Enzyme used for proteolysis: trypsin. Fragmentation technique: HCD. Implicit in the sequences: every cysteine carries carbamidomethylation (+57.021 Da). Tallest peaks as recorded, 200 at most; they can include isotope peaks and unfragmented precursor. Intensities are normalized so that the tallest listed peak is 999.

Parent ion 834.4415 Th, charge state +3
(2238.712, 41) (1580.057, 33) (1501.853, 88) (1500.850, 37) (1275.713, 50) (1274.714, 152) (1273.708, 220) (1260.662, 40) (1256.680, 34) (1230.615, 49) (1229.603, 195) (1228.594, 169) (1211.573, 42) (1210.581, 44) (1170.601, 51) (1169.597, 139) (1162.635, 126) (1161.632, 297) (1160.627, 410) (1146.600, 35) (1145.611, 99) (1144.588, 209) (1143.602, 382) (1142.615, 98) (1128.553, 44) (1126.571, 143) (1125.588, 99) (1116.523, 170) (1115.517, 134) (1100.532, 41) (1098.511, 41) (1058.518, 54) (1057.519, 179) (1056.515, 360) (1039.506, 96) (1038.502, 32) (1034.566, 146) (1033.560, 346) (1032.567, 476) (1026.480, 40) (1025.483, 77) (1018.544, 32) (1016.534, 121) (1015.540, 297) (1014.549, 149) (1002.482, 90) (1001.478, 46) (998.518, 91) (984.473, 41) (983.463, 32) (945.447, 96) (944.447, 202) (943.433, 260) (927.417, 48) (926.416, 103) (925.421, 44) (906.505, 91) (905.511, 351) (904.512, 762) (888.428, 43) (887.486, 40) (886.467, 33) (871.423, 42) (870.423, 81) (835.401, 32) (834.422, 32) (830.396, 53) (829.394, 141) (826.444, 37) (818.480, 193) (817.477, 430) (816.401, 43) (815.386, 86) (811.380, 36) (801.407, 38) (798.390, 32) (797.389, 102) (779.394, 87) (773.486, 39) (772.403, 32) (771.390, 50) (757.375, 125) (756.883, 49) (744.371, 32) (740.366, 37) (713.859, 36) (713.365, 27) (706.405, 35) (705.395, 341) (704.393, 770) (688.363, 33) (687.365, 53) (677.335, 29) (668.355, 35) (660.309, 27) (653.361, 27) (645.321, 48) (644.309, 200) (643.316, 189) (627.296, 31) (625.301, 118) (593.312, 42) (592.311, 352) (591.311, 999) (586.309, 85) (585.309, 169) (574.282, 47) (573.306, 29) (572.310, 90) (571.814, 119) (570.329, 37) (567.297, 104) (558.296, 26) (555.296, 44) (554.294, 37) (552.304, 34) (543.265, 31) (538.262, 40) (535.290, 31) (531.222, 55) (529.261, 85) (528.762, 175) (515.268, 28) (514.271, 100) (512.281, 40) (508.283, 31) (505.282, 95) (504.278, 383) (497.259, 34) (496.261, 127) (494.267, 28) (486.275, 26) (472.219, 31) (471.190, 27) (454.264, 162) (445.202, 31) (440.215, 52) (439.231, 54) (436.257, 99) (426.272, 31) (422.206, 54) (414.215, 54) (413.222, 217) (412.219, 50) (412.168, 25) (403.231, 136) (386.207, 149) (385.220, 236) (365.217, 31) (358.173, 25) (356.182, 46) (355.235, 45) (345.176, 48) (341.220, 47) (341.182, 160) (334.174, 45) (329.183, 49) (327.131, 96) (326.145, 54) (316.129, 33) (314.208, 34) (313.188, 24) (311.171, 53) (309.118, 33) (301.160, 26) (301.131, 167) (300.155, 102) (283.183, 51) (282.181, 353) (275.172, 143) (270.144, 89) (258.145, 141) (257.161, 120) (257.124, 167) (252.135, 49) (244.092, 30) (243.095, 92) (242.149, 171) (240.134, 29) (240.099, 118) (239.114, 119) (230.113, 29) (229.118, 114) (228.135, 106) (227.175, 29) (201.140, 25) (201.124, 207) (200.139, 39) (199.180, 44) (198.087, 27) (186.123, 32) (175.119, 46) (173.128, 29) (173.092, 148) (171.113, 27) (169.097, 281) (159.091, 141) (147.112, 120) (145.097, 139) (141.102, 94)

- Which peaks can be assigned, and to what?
  147.112	y1
275.172	y2
403.231	y3
504.278	y4
591.311	y5
704.393	y6
817.477	y7
904.512	y8
1032.567	y9
1160.627	y10
1273.708	y11
1500.850	y13
173.092	b2
270.144	b3
341.182	b4
454.264	b5
585.309	b6
815.386	b8
1001.478	b9
1115.517	b10
1228.594	b11
257.161	y2-H2O
258.145	y2-NH3
385.220	y3-H2O
386.207	y3-NH3
574.282	y5-NH3
687.365	y6-NH3
887.486	y8-NH3
1014.549	y9-H2O
1015.540	y9-NH3
1142.615	y10-H2O
1143.602	y10-NH3
571.814	y10-H2O(2+)
1256.680	y11-NH3
252.135	b3-H2O
436.257	b5-H2O
567.297	b6-H2O
797.389	b8-H2O
983.463	b9-H2O
1210.581	b11-H2O
145.097	a2
242.149	a3
313.188	a4
426.272	a5
141.102	internal-PA-CO
169.097	internal-PA
173.128	internal-SL-CO
199.180	internal-LL-CO
200.139	internal-NL-CO
201.124	internal-SL
227.175	internal-LL
228.135	internal-NL
230.113	internal-TQ
257.124	internal-QQ
282.181	internal-PAL
301.131	internal-WN
311.171	internal-QSL-H2O
314.208	internal-SLL
316.129	internal-EW
329.183	internal-QSL
341.220	internal-NLL
355.235	internal-LLQ
358.173	internal-TQQ
413.222	internal-PALM
414.215	internal-WNL
445.202	internal-STQQ
514.271	internal-PALMT
531.222	internal-TEWN
643.316	internal-PALMTE
159.091	imm W
283.183	internal-PAL 13C
505.282	y4 13C
586.309	b6 13C
592.311	y5 13C
593.312	y5 13C2
688.363	y6-NH3 13C
705.395	y6 13C
706.405	y6 13C2
798.390	b8-H2O 13C
818.480	y7 13C
905.511	y8 13C
1116.523	b10 13C
1161.632	y10 13C
1162.635	y10 13C2
1229.603	b11 13C
1230.615	b11 13C2
1274.714	y11 13C
1275.713	y11 13C2

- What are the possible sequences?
  ATPALMTEWNLLQQSLLSTQQK
Assignment confidence: high, 99%

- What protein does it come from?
  PilT (pilT, D3K485, Bdellovibrio bacteriovorus), residues 39 to 60.

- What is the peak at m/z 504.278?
  The signal at m/z 504.278 is annotated y4: the last 4 residues (TQQK), charge 1+.

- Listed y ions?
  y1, y2, y3, y4, y5, y6, y7, y8, y9, y10, y11 and y13.